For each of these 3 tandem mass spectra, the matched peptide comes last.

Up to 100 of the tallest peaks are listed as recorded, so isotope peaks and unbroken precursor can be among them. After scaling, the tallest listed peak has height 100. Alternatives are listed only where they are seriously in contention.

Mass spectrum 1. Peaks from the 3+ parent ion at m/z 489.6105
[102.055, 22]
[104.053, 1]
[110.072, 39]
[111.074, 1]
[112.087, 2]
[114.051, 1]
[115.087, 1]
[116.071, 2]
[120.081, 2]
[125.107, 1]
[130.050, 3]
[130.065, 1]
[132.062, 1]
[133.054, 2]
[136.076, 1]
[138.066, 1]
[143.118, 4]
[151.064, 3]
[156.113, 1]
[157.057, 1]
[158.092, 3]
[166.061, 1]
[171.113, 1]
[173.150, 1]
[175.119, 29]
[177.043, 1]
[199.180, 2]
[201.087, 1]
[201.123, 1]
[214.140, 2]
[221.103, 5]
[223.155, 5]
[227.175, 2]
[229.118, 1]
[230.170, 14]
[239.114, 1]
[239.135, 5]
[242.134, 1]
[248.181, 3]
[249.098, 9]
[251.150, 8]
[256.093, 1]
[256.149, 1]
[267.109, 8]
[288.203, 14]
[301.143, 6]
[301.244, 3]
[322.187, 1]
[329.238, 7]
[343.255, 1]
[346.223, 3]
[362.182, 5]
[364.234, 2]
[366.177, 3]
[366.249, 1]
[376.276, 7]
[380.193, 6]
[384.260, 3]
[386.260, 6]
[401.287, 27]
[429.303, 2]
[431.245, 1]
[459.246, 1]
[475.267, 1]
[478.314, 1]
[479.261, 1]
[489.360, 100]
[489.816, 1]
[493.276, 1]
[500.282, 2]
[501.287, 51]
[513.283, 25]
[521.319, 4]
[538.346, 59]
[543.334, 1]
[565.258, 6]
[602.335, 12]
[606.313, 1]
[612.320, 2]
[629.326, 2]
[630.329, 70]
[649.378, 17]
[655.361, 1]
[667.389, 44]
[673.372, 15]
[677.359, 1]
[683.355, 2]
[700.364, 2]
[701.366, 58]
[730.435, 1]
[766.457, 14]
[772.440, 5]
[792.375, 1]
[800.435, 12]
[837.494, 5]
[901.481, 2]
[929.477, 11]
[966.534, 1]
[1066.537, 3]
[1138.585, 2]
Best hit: (tmt)-VGDEAVEHLLR, confident
Formula: C61[13C]4H108N17[15N]O20
Peak annotations: 630.329: b4; 538.346: y4; 701.366: b5; 501.287: b3; 667.389: y5; 110.072: imm. H; 175.119: y1; 401.287: y3; 102.055: imm. E; 649.378: y5-H2O; 673.372: a5; 288.203: y2; 766.457: y6; 230.170: intact tag; 800.435: b6; 602.335: a4; 929.477: b7; 249.098: int EH-H2O; 267.109: int EH; 251.150: int HL; 329.238: b1; 380.193: int EHL; 386.260: b2; 837.494: y7; 223.155: int HL-CO; 772.440: a6; 362.182: int EHL-H2O; 521.319: y4-NH3; 143.118: int AV-CO; 158.092: y1-NH3; 366.177: int VEH; 301.244: a1; 1066.537: b8; 384.260: y3-NH3; 1138.585: y10; 199.180: int LL-CO; 901.481: a7; 112.087: imm. R-NH3; 612.320: b4-H2O; 227.175: int LL; 364.234: int HLL; 683.355: b5-H2O; 479.261: int VEHL; 171.113: int AV; 201.123: int VE-CO; 493.276: int EHLL; 229.118: int VE; 111.074: imm. H 13C; 201.087: int EA; 966.534: y8; 239.114: int EH-CO

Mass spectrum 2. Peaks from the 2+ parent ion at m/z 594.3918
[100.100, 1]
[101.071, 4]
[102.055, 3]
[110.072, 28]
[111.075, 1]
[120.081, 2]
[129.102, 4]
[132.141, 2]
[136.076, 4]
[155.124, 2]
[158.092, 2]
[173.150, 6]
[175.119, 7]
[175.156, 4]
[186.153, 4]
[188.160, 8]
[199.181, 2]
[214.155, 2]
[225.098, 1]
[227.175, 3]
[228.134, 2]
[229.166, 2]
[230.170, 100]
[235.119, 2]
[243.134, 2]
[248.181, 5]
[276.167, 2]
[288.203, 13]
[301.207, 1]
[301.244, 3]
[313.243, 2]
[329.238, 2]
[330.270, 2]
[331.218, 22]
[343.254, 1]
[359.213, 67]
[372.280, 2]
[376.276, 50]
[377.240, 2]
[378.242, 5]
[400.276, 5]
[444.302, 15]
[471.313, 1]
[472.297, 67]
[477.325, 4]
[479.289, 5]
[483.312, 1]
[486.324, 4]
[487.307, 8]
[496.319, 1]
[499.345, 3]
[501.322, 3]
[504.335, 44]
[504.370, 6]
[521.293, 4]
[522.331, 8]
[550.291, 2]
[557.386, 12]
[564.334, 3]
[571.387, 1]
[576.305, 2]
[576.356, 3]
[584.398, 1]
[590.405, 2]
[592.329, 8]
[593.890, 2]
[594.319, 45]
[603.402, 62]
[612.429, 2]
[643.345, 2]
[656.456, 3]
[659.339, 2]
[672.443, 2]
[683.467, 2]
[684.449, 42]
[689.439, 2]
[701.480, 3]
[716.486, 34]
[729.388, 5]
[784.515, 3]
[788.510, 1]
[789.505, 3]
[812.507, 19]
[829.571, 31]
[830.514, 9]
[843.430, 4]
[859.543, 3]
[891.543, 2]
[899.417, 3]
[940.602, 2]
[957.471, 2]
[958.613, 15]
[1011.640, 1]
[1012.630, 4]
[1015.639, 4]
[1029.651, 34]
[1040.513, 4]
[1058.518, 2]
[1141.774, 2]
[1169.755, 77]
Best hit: (tmt)-VAVIAEK(tmt), probable
Formula: C49[13C]8H100N10[15N]2O14
Peak annotations: 230.170: intact tag; 376.276: y1; 812.507: b6; 487.307: y2-H2O; 400.276: b2; 499.345: b3; 784.515: a6; 102.055: imm. E; 859.543: y6; 576.356: y3; 301.244: a1; 329.238: b1; 689.439: y4; 612.429: b4; 372.280: a2; 683.467: b5; 788.510: y5

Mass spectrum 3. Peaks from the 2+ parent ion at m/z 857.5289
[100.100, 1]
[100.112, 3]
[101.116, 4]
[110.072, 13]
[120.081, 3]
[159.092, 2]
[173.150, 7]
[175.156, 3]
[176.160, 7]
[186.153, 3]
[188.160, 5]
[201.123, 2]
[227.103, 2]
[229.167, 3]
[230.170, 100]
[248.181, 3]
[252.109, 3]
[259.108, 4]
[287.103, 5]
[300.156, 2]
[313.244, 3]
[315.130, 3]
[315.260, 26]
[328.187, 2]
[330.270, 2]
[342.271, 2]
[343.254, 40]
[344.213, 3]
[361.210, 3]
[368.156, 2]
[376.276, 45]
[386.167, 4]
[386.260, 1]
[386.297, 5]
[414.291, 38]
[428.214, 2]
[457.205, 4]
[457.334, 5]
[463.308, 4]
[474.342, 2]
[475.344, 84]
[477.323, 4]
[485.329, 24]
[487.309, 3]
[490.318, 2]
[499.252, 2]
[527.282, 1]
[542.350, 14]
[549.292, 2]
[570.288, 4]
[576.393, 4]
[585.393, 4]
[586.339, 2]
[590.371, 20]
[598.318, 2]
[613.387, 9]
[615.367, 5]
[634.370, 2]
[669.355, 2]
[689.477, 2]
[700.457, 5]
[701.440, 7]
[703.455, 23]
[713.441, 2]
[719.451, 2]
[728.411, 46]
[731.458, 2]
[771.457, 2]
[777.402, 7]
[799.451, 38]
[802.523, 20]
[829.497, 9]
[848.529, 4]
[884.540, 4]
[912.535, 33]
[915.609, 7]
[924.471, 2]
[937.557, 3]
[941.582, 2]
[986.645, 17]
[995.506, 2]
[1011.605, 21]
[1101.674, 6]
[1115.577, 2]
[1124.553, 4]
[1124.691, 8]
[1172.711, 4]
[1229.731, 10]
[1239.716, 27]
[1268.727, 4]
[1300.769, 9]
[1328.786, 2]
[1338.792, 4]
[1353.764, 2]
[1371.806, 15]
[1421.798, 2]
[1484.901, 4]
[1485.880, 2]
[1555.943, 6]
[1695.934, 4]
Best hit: (tmt)-IAAGADAIVLDVK(tmt), confident
Formula: C72[13C]8H138N16[15N]2O22
Peak annotations: 230.170: intact tag; 475.344: y2; 728.411: b6; 376.276: y1; 343.254: b1; 414.291: b2; 799.451: b7; 912.535: b8; 1239.716: b11; 315.260: a1; 485.329: b3; 703.455: y4; 1011.605: b9; 590.371: y3; 802.523: y5; 986.645: y7; 1371.806: y12; 542.350: b4; 1229.731: y10; 613.387: b5; 1300.769: y11; 1124.691: b10; 915.609: y6; 1101.674: y8; 615.367: y10++; 386.297: a2; 457.334: a3; 884.540: a8; 1338.792: b12; 1172.711: y9; 585.393: a5; 848.529: parent-H2O++; 315.130: int AGAD; 300.156: int DAI; 328.187: int VLD; 771.457: a7

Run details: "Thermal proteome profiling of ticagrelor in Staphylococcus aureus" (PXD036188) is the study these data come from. Source species: Staphylococcus aureus. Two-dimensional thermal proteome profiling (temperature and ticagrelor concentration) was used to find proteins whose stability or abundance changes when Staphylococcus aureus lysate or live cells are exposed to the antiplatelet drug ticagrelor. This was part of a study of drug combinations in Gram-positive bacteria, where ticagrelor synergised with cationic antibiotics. The digestion used trypsin. Acquisition instrument: Q Exactive.